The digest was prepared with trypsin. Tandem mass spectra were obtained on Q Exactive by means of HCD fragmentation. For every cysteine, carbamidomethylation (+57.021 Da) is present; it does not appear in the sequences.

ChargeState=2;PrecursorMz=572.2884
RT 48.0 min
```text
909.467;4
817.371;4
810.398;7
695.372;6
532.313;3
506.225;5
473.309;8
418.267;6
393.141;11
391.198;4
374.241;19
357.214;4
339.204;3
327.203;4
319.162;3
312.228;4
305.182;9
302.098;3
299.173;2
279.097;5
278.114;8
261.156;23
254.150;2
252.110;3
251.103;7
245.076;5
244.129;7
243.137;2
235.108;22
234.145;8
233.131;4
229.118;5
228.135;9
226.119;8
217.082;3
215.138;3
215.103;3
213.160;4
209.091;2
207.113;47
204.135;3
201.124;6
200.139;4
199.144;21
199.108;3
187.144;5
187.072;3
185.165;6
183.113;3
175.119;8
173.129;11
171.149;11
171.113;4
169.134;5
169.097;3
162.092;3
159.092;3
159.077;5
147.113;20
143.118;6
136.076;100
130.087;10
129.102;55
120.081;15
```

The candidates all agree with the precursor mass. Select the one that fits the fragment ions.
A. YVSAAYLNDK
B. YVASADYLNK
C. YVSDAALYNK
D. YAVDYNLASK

D; YAVDYNLASK.

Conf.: very strong
Labelled peaks: Imm-Y 136.076, y1-H2O 129.102, a2 207.113, b2 235.108, y1 147.113, int(DYN) 393.141, y1-NH3 130.087, y3 305.182, int(NL) 228.135, y2 234.145, int(YN) 278.114, y7 810.398, int(DY-CO) 251.103, y6 695.372, int(AV-CO) 143.118, y4 418.267, int(DYNL) 506.225, int(AS) 159.077, int(DY) 279.097, int(AV) 171.113, y8 909.467, int(YNL) 391.198, int(NL-CO) 200.139, y5 532.313, int(VD) 215.103, int(NLA) 299.173